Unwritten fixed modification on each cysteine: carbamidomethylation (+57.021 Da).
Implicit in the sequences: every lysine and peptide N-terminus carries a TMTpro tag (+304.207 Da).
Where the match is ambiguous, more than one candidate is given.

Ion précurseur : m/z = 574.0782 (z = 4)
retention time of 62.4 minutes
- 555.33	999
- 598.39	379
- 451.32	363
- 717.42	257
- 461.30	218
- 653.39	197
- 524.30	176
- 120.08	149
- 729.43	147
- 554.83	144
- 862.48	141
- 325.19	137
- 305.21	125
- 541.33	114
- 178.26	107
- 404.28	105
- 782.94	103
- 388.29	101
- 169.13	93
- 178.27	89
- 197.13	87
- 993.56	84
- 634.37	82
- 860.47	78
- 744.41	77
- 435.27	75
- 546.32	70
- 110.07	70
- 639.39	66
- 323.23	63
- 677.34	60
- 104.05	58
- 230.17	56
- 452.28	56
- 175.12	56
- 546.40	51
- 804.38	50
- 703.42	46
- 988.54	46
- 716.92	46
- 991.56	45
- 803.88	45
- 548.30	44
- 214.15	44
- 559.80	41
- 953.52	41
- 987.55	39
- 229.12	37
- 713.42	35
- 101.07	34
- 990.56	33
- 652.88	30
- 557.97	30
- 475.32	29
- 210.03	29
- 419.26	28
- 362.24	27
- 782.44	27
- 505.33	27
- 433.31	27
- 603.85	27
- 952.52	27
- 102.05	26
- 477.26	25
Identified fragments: 101.07 = immonium Q, 102.05 = immonium E, 104.05 = immonium M, 120.08 = immonium F, 169.13 = internal PV-CO, 197.13 = internal PV, 305.21 = whole tag, 325.19 = internal PVQ, 419.26 = b1, 433.31 = y1-H2O, 451.32 = y1, 546.32 = b4-H2O^2+, 548.30 = b2, 555.33 = b4^2+, 598.39 = y2, 603.85 = b5^2+, 653.39 = b6^2+, 677.34 = b3, 717.42 = b7^2+, 729.43 = y3, 782.94 = b8^2+, 860.47 = y4
Likeliest peptide: NEEKPVQMMFK (confidence 0.99)
Formula: C84[13C]21H172N18[15N]6O27S2
Calculated mass: 2292.2792 Da
Precursor mass error: +2.0 ppm
Matched intensity: 56%
Cleavages seen: 10 of 10
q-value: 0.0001
Measured neutral mass: 2292.284 Da
Order taken from the database: none

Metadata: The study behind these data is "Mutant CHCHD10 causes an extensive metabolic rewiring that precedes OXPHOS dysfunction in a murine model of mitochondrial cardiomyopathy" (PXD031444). Organism: Mus musculus. Recorded for this sample: material: heart. The sample was digested using trypsin. Which instrument and fragmentation? Orbitrap Fusion Lumos and HCD.